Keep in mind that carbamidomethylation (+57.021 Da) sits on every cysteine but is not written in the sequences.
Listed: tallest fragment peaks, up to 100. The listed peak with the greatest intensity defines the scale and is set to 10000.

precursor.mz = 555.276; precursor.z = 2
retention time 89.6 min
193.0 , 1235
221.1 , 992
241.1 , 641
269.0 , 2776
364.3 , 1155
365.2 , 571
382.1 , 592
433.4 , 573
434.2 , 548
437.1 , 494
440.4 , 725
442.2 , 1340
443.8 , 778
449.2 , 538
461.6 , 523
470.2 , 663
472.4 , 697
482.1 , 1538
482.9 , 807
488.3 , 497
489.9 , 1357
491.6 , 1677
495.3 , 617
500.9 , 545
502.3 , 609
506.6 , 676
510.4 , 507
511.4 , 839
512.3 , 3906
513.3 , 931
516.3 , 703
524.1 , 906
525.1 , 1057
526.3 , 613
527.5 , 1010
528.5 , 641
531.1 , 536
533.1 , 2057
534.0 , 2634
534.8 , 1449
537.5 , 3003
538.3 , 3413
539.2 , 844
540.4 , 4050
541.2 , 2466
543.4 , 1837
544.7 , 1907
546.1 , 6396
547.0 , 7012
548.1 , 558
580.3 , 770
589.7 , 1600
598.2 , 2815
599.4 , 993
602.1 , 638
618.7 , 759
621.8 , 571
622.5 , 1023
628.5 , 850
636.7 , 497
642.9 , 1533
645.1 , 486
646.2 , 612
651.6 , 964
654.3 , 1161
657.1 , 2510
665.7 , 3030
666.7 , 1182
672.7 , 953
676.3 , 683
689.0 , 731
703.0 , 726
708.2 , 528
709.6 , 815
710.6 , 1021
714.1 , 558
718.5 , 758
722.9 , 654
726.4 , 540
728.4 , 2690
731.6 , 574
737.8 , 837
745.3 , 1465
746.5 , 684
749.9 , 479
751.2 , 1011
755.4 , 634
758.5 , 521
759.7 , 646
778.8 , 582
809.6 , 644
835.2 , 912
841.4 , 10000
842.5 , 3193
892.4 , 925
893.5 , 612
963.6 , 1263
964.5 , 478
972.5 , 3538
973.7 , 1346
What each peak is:
- 241.1: a2+
- 269.0: b2+
- 382.1: b3+
- 495.3: y4-NH3+
- 512.3: y4+
- 513.3: y4+ M+1
- 546.1: parent-H2O++
- 580.3: b5-H2O+
- 598.2: b5+
- 599.4: b5+ M+1
- 728.4: y6+
- 745.3: b6+
- 746.5: b6+ M+1
- 841.4: y7+
- 842.5: y7+ M+1
- 892.4: b7+
- 893.5: b7+ M+1
- 963.6: b8+
- 964.5: b8+ M+1
- 972.5: y8+
- 973.7: y8+ M+1
First choice: HMLTDFFAK
Confidence in the match: 99%
Formula: C52H76N12O13S | Monoisotopic mass: 1108.5376 Da | Explained intensity: 34% | Cleavages seen: 7 of 8 | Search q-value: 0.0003 | Measured neutral mass: 1108.537 Da

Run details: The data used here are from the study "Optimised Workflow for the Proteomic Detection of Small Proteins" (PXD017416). Sample source (organism): Bacillus subtilis subsp. subtilis str. 168. Protease for the digest: trypsin. The technique used to fragment the peptides was CID. Fragment m/z values are accurate only to about 0.5.